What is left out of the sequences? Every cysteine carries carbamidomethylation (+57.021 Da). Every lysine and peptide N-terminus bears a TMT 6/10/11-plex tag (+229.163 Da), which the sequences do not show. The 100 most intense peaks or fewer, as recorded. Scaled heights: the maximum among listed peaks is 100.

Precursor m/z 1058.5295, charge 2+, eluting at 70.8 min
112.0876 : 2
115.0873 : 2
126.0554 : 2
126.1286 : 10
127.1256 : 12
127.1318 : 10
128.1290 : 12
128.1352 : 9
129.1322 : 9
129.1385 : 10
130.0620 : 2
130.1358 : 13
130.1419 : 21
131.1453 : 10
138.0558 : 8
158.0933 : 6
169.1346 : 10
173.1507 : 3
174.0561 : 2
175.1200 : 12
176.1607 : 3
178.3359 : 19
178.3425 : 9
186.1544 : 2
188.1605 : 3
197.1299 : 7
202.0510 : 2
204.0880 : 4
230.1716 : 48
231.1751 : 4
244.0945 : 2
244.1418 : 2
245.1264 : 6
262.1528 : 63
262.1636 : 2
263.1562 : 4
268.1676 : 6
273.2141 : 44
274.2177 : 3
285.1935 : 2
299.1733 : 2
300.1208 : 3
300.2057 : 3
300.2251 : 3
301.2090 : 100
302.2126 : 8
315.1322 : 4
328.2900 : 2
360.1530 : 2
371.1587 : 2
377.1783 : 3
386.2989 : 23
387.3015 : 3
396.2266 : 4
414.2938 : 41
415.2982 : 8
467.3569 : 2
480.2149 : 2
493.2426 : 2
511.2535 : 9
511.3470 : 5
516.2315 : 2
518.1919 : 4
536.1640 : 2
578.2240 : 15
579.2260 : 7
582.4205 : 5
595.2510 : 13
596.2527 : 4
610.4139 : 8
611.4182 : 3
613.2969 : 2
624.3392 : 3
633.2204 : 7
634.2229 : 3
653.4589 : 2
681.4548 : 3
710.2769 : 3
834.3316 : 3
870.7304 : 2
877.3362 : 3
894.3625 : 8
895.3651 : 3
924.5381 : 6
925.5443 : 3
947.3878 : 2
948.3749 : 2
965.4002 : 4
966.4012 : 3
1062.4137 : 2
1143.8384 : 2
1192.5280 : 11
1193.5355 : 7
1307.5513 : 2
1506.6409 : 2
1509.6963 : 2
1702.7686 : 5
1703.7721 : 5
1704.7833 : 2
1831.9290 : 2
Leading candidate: AIPVAQDLNAPSDW(+31.99)DSR
Confidence: 90%
Runners-up: none close
Mods: dioxidation on W14; Calculated monoisotopic mass: 2115.0436 Da; Explained intensity: 89%; Backbone bonds with an ion: 14 of 16; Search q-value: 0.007; Taxon: Homo sapiens; Neutral mass: 2115.044 Da; Residues the ladder does not order: L8-N9, P11-S12
Fragment assignments: y1 = 175.1200 | y2 = 262.1528 | y3 = 377.1783 | y4 = 595.2510 | y5 = 710.2769 | y7 = 894.3625 | y8 = 965.4002 | y10 = 1192.5280 | y11 = 1307.5513 | y13 = 1506.6409 | y15 = 1702.7686 | b1 = 301.2090 | b2 = 414.2938 | b3 = 511.3470 | b4 = 610.4139 | b5 = 681.4548 | b7 = 924.5381 | y1-NH3 = 158.0933 | y2-H2O = 244.1418 | y2-NH3 = 245.1264 | y3-NH3 = 360.1530 | y4-NH3 = 578.2240 | y7-NH3 = 877.3362 | y8-H2O = 947.3878 | y8-NH3 = 948.3749 | y9-NH3 = 1062.4137 | a1 = 273.2141 | a2 = 386.2989 | a4 = 582.4205 | a5 = 653.4589 | internal PV-CO = 169.1346 | internal PV = 197.1299 | internal QD = 244.0945 | internal PVA = 268.1676 | internal VAQ = 299.1733 | internal PSD = 300.1208 | internal AQD = 315.1322 | internal APSD = 371.1587 | internal PVAQ = 396.2266 | internal PVAQD = 511.2535 | internal PSDW(+31.99) = 518.1919 | internal SDW(+31.99)D = 536.1640 | internal PVAQDL = 624.3392 | internal PSDW(+31.99)D = 633.2204 | immonium R-NH3 = 112.0876 | tag ion = 230.1716 | reporter = 126.1286 | reporter = 127.1256 | reporter = 127.1318 | reporter = 128.1290 | reporter = 128.1352 | reporter = 129.1322 | reporter = 129.1385 | reporter = 130.1358 | reporter = 130.1419 | reporter = 131.1453 | tag ion M+1 = 231.1751 | y2 M+1 = 263.1562 | a1 M+1 = 274.2177 | b1 M+1 = 302.2126 | a2 M+1 = 387.3015 | b2 M+1 = 415.2982 | y4-NH3 M+1 = 579.2260 | y4 M+1 = 596.2527 | b4 M+1 = 611.4182 | internal PSDW(+31.99)D M+1 = 634.2229 | y7 M+1 = 895.3651 | b7 M+1 = 925.5443 | y8 M+1 = 966.4012 | y10 M+1 = 1193.5355 | y15 M+1 = 1703.7721 | y15 M+2 = 1704.7833

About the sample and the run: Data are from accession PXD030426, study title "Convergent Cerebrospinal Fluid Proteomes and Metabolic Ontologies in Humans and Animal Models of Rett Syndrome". The study covers Homo sapiens and Rattus norvegicus. Proteins were cut into peptides with trypsin. Recorded with HCD fragmentation (instrument: Orbitrap Fusion Lumos).